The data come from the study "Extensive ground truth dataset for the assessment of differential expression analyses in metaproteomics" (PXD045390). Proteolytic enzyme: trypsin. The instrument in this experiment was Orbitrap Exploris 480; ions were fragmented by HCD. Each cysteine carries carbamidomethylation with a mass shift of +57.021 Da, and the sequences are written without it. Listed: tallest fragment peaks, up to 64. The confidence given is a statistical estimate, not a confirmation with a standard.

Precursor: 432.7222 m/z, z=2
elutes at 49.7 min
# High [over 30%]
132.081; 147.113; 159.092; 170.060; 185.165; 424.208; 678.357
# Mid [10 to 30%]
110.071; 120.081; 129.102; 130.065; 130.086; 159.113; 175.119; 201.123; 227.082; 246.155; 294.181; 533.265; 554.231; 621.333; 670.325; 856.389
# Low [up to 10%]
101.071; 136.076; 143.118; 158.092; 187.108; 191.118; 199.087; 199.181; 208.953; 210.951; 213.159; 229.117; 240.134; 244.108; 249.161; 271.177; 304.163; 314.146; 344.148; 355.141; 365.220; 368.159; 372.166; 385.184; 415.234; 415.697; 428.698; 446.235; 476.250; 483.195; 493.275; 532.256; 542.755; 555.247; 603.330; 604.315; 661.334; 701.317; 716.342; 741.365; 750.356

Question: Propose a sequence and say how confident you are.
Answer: WGQQAFK (prob. 0.99)

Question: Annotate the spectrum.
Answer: Q immonium 101.071, F immonium 120.081, y1-H2O 129.102, y1-NH3 130.086, y1 147.113, W immonium 159.092, b2 244.108, y2 294.181, int. GQQ 314.146, b3-NH3 355.141, y3 365.220, b3 372.166, int. GQQA 385.184, parent-NH3 2+ 424.208, y4-NH3 476.250, b4-NH3 483.195, y4 493.275, b5-NH3 554.231, y5 621.333, y6-NH3 661.334, y6 678.357
Further peaks fit a co-eluting peptide: LVDIDAHSAEAR/3 at m/z 432.89, with y1 175.119, b2 213.159, y2 246.155, y4 446.235, y5 533.265, y6 670.325, y7 741.365, y8 856.389